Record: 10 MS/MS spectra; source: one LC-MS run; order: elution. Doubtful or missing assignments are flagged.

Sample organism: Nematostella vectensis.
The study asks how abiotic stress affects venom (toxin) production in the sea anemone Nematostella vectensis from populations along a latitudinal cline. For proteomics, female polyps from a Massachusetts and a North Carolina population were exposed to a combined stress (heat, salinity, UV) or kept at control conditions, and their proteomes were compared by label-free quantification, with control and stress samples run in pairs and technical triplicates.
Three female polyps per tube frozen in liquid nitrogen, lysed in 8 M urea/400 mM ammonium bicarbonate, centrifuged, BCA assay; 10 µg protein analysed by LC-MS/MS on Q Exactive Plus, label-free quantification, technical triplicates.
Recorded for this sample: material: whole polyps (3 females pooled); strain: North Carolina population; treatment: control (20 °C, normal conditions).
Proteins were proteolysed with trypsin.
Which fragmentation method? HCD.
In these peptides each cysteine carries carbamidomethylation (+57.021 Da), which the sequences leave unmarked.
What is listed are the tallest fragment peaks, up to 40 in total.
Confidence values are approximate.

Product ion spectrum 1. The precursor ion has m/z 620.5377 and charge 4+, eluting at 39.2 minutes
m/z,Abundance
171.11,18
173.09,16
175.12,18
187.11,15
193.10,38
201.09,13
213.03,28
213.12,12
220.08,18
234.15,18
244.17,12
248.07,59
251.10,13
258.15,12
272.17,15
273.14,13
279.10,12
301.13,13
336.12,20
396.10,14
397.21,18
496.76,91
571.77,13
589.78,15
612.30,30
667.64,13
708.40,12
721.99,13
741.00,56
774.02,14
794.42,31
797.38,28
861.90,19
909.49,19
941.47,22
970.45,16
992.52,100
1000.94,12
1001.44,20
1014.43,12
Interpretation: SAVGYDYEGKTEAHDSQKDYSK isolated at M+1 (good, 90%)
Share of listed intensity explained: 29% | Bond coverage: 10 of 21 | Observed mass: 2478.122 Da (M+1 peak)
Assigned peaks:
y2	234.15
b3	258.15
internal GYD	336.12
y3	397.21
y10++	589.78
y17+++	667.64
y18+++	721.99
y19+++	741.00
y20+++	774.02
y14++	797.38
y15++	861.90
y8	970.45
y17++	1000.94
y17++ 13C	1001.44

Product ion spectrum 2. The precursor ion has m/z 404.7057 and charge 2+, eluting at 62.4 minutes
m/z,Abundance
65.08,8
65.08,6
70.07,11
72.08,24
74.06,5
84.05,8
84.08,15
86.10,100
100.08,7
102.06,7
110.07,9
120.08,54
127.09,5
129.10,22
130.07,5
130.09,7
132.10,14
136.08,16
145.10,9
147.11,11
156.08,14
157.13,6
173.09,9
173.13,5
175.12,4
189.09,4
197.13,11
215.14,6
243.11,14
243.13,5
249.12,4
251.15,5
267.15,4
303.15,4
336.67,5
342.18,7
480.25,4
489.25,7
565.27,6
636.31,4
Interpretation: ATFFVSH (fair, 80%)
Observed mass: 807.397 Da
Assigned peaks:
imm(V)	72.08
imm(T)	74.06
imm(H)	110.07
imm(F)	120.08
a2	145.10
y1	156.08
b2	173.09
y2	243.11
y3	342.18
y4	489.25
y5	636.31

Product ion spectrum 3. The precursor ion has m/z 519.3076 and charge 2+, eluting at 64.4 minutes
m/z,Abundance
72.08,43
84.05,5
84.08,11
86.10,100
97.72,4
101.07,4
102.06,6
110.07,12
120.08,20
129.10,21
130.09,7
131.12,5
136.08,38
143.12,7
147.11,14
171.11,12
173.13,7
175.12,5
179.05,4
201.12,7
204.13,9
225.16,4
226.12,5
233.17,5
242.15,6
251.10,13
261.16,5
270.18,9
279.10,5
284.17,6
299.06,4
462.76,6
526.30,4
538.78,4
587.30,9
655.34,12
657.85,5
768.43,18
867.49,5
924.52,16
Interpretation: IGVLEELHK (firm, 99%)
Share of listed intensity explained: 66% | Bond coverage: 7 of 8 | Observed mass: 1036.601 Da | Termini: one end was not made by the enzyme
Assigned peaks:
imm(V)	72.08
imm(E-H2O)	84.05
imm(K-NH3)	84.08
imm(L/I)	86.10
imm(E)	102.06
imm(H)	110.07
y1-H2O	129.10
y1-NH3	130.09
a2	143.12
y1	147.11
b2	171.11
b3	270.18
y2	284.17
y8++	462.76
y4	526.30
y5	655.34
y6	768.43
y7	867.49
y8	924.52

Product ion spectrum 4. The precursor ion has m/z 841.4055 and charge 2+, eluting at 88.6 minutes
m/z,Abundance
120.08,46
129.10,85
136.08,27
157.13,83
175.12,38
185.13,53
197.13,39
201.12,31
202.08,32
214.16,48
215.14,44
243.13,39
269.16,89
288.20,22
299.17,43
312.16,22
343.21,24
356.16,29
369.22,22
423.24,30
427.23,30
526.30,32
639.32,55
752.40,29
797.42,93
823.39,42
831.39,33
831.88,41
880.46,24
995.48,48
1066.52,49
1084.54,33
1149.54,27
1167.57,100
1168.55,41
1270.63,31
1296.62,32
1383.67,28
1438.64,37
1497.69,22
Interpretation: AINSETADQLSETFR (good, 90%)
Share of listed intensity explained: 43% | Bond coverage: 11 of 14 | Observed mass: 1680.796 Da | Termini: one end was not made by the enzyme
Assigned peaks:
imm(F)	120.08
a2	157.13
y1	175.12
b2	185.13
internal LS	201.12
internal NS	202.08
b3	299.17
y3	423.24
y5	639.32
y6	752.40
y7	880.46
y8	995.48
y9	1066.52
y10	1167.57
y11	1296.62
y13	1497.69

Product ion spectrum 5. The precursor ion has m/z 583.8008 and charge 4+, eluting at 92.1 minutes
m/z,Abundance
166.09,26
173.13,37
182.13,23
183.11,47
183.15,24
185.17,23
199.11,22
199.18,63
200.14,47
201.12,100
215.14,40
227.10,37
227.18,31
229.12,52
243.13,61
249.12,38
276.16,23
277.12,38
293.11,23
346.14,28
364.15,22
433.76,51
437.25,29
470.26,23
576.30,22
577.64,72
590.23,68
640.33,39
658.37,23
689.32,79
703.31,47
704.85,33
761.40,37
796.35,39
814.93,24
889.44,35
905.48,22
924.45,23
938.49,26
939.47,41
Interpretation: KDGCELPESPISIMVVGKDEK isolated at M+1 (good, 90%)
Share of listed intensity explained: 17% | Bond coverage: 6 of 20 | Observed mass: 2331.174 Da (M+1 peak)
Assigned peaks:
b2-NH3	227.10
y2	276.16
y5	576.30
b5	590.23
y12++	658.37
b6	703.31
y15++	814.93
y8	905.48

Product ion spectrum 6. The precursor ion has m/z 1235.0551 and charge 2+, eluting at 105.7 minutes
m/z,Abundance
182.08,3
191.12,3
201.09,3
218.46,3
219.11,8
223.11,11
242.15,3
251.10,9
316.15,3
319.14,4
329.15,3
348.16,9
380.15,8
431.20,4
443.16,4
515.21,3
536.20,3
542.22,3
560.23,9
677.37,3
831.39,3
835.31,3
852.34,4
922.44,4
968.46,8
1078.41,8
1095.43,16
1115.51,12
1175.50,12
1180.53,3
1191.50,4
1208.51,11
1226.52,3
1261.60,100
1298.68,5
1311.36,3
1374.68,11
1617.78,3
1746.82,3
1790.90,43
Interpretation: SGNSDVYENEIPGGQYTNLHFQ (good, 90%)
Share of listed intensity explained: 53% | Bond coverage: 7 of 21 | Observed mass: 2468.096 Da | Termini: one end was not made by the enzyme
Assigned peaks:
y3	431.20
b5-H2O	443.16
internal YENE	536.20
b6-H2O	542.22
b6	560.23
b8-NH3	835.31
b8	852.34
y7	922.44
b10-NH3	1078.41
b10	1095.43
b11-NH3	1191.50
b11	1208.51
y11	1261.60
y12	1374.68
y14	1617.78
y15	1746.82

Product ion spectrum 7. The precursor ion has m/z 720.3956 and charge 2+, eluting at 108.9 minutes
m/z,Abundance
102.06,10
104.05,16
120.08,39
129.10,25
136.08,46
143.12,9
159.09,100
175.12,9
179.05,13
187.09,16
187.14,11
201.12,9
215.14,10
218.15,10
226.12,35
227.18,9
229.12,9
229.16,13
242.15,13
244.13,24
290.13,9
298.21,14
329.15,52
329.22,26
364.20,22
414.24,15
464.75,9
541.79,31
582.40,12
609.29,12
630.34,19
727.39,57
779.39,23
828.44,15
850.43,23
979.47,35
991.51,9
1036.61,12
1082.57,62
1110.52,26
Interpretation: VSGLPGPEVEWLR isolated at M+1 (fair, 70%)
Observed mass: 1438.777 Da (M+1 peak)
Assigned peaks:
imm(E)	102.06
imm(W)	159.09
y1	175.12
b3-H2O	226.12
b3	244.13
y7++	464.75
y9++	541.79
internal PGPEVE	609.29
y9	1082.57

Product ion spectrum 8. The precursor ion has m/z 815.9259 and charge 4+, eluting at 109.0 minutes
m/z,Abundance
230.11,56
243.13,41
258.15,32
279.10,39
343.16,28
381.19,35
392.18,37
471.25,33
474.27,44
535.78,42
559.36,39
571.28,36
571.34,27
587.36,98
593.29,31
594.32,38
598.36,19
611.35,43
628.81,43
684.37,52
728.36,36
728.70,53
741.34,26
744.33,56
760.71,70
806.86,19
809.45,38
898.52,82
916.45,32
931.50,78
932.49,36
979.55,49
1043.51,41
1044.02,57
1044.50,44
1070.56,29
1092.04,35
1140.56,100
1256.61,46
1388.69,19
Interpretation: IAKGEVPNVAPPPSAPAAMDEDAIMNEVLRR isolated at M+2 (tentative, 60%)
Observed mass: 3259.674 Da (M+2 peak)
Assigned peaks:
internal NEV	343.16
b6	598.36
y20+++	728.36
y21+++	760.71
b8	809.45
b10	979.55
y19++	1043.51
y20++	1092.04
y21++	1140.56

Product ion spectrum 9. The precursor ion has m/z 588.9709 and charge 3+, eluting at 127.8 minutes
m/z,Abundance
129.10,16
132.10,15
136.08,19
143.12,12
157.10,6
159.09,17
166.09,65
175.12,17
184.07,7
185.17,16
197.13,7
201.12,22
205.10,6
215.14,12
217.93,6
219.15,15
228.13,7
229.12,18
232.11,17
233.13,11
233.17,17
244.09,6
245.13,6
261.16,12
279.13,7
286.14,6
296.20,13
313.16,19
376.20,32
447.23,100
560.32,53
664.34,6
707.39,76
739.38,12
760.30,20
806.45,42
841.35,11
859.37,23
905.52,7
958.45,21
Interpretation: LDEDATN(deam)VVVFLASNR isolated at M+1 (good, 90%)
Share of listed intensity explained: 59% | Bond coverage: 9 of 15 | Observed mass: 1763.891 Da (M+1 peak)
Assigned peaks:
y1	175.12
a2	201.12
b2	229.12
internal FL-CO	233.17
internal FL	261.16
y3	376.20
y4	447.23
y5	560.32
y6	707.39
b7	760.30
y7	806.45
b8-H2O	841.35
b8	859.37
y8	905.52
b9	958.45

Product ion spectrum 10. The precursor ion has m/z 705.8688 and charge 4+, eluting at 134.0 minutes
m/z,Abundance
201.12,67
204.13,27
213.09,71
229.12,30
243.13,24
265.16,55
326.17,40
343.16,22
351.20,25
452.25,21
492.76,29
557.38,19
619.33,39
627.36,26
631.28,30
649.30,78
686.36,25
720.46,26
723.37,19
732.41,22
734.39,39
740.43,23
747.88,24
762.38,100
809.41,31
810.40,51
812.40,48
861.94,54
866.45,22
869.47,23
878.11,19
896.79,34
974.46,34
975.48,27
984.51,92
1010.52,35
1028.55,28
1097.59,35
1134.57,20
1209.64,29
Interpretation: DRFETIPDLLELDHLTVSGDVTFGK isolated at M+3 (good, 90%)
Share of listed intensity explained: 38% | Bond coverage: 10 of 24 | Observed mass: 2819.446 Da (M+3 peak)
Assigned peaks:
y2	204.13
internal IPD	326.17
y3	351.20
y4	452.25
b5-H2O	631.28
b5	649.30
y7	723.37
a6	734.39
b6	762.38
y15++	809.41
y8	810.40
b8	974.46
y10	1010.52
y19++	1028.55